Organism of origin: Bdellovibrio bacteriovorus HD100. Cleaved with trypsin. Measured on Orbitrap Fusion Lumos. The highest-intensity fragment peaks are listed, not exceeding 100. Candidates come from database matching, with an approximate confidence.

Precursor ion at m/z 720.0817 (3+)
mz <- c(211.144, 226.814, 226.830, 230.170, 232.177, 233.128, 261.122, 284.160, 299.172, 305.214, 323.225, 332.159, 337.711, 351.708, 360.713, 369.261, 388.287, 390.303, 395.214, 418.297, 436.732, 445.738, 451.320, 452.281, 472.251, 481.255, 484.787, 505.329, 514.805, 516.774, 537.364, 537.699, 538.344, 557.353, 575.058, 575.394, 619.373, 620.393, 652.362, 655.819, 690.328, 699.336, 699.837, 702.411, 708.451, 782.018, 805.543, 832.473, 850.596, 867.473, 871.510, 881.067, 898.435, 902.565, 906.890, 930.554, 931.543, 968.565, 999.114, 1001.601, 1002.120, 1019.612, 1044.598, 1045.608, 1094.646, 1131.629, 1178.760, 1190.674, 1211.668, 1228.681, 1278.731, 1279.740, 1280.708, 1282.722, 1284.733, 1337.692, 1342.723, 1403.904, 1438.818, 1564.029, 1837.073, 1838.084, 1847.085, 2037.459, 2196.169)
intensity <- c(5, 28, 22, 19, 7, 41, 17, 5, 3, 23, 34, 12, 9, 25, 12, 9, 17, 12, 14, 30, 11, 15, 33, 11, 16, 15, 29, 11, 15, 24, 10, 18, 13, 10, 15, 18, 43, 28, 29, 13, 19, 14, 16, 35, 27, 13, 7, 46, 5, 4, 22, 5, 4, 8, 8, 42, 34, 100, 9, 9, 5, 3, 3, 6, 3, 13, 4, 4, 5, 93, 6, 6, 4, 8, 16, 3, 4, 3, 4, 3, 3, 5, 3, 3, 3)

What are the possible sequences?
1) [+304.2071]-ISNTPIPYPYAVLLHR	firm, 99%

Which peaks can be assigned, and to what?
305.214 tag ion, 332.159 int(PYA), 390.303 a1, 418.297 b1, 484.787 y8^2+, 505.329 b2, 538.344 y4, 619.373 b3, 702.411 b4-H2O, 708.451 y6, 871.510 y7, 902.565 a6, 930.554 b6, 968.565 y8, 1131.629 y9, 1190.674 b8, 1228.681 y10, 1438.818 y12